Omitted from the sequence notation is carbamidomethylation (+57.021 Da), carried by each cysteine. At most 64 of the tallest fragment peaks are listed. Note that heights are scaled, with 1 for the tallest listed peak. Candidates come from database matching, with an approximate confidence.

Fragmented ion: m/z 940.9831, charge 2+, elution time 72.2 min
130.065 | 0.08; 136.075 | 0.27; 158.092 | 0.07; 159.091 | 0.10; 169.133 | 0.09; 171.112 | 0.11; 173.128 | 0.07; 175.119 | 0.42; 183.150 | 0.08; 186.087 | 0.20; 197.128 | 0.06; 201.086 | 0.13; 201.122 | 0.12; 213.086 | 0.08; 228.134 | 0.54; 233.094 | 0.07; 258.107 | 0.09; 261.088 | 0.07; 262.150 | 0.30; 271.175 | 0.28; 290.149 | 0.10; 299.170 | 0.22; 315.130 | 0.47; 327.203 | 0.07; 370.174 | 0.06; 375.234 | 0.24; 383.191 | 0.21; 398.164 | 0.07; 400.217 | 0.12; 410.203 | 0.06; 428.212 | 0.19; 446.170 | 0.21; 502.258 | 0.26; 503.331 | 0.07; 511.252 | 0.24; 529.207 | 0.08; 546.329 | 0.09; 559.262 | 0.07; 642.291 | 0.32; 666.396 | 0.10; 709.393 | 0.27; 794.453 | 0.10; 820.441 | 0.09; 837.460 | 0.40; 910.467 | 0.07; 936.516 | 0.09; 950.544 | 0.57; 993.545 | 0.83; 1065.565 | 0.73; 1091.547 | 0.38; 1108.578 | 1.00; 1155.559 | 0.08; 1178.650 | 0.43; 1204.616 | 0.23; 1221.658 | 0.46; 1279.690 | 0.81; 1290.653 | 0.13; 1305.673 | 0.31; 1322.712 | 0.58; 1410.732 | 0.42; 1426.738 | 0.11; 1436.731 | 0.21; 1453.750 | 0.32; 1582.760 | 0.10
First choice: IGGAEMTIDGVQYK(carb)LSR (0.90)
Chemical formula: C80H133N23O27S; Error: +2.9 ppm; Bonds covered: 15 of 16; Residues the ladder does not order: I1-G2
Ions assigned:
ion	m/z
y1+	175.119
y2+	262.150
y3+	375.234
y4+	546.329
y5+	709.393
y6+	837.460
y7+	936.516
y8+	993.545
y9+	1108.578
y10+	1221.658
y11+	1322.712
y12+	1453.750
y13+	1582.760
b2+	171.112
b3+	228.134
b4+	299.170
b5+	428.212
b6+	559.262
y1-NH3+	158.092
y6-NH3+	820.441
y9-NH3+	1091.547
y10-NH3+	1204.616
y11-NH3+	1305.673
y12-NH3+	1436.731
b5-H2O+	410.203
b7-H2O+	642.291
a4+	271.175
a5+	400.217
int. LS-CO	173.128
int. GGA	186.087
int. AE	201.086
int. LS	201.122
int. MT	233.094
int. GAE	258.107
int. EM	261.088
int. GGAE	315.130
imm(Y)	136.075

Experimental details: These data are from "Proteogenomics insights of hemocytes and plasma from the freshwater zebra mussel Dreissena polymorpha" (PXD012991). Sampled organism(s): Dreissena polymorpha. Enzymatic digestion was performed using trypsin. Measured on Q Exactive.